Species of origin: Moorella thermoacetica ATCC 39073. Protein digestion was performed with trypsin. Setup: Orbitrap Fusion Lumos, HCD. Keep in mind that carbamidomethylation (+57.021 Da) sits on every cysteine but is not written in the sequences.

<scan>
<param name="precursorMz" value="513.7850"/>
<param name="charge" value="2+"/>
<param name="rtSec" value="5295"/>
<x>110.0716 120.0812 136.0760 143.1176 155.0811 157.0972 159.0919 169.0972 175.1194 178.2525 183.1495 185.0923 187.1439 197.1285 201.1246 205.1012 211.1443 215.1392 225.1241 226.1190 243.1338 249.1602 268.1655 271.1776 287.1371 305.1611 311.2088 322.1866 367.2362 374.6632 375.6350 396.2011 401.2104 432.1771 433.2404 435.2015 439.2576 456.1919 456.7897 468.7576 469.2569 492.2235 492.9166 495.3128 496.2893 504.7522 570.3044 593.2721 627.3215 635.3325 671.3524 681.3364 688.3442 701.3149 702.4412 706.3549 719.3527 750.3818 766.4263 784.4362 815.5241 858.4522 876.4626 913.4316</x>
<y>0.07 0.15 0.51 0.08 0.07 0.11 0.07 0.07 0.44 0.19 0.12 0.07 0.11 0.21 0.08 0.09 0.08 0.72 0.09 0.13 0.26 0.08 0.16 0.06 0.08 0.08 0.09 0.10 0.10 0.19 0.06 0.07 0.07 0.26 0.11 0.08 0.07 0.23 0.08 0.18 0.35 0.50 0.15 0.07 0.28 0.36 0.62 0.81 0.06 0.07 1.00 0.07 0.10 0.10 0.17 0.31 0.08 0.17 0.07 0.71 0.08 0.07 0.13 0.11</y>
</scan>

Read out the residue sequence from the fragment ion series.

In neutral form, the 2+ precursor at m/z 513.7850 has a mass of 1025.555 Da.

We read the y series from the C-terminus, starting from water plus a proton (19.018):
y1 175.1194: +156.1016 = R
y2 322.1866: +147.0672 = F
y3 469.2569: +147.0703 = F
y4 570.3044: +101.0475 = T
y5 671.3524: +101.0480 = T
y6 784.4362: +113.0838 = L/I
Taking the last y ion from MH+ leaves 242.13 = a gap consistent with E + L/I, or K + N

These steps get as far as {242.13}LTTFFR, leaving the gaps open. Mass does not tell L from I, so L stands for either.

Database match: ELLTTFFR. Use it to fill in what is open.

242.13 = EL (calculated 242.127)
The whole peptide comes to 1025.555 Da, against 1025.555 measured.

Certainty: high
Peak identities: 671.3524 = y(5), 215.1392 = a(2), 784.4362 = y(6), 570.3044 = y(4), 175.1194 = y(1), 469.2569 = y(3), 243.1338 = b(2), 120.0812 = imm. F, 322.1866 = y(2), 225.1241 = b(2)-H2O, 305.1611 = y(2)-NH3, 439.2576 = b(4)-H2O, 766.4263 = y(6)-H2O